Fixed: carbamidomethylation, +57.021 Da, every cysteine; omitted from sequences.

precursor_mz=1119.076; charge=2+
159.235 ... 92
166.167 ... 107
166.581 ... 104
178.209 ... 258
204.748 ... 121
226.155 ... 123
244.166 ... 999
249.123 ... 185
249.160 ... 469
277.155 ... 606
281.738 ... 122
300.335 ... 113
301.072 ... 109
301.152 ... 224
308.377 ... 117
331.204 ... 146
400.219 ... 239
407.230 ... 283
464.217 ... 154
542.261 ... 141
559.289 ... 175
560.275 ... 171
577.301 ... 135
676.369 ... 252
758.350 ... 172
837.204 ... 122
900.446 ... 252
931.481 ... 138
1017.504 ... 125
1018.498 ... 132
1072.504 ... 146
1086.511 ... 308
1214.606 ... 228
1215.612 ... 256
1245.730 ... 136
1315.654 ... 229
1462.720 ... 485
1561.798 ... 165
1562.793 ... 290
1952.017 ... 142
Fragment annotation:
mz,ion
244.17,y2
407.23,y3
900.45,y8
1086.51,y10
1214.61,y11
1315.65,y12
1462.72,y13
1561.80,y14
277.16,b2
577.30,b5
676.37,b6
226.16,y2-H2O
559.29,b5-H2O
560.28,b5-NH3
249.16,a2
249.12,int FT
301.15,int VSN
400.22,int VSNV
1215.61,y11 iso1
1562.79,y14 iso1
Top hit: YIVSNVVFTKADGSTFTYPK
Est. probability: 99%
Calculated mass: 2236.1416 Da
Explained intensity: 69%
Bonds covered: 10 of 19
Protein match: Hypothetical lipoprotein (Fjoh_5006, A5F9W8)
Residues: 70-89
Measured neutral mass: 2236.137 Da
Stretches of unproven order: Y1-I2, V3-N5, A11-D12, G13-T17, P19-K20

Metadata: Origin (species): Flavobacterium johnsoniae UW101. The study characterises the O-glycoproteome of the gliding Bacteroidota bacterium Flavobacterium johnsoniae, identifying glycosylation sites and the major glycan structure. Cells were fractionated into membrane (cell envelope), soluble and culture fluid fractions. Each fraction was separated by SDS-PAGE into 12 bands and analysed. Experimental condition: strain: UW101; extract: SDS-PAGE gel bands, trypsin digest. Protease: trypsin. The instrument used was Orbitrap Fusion Lumos.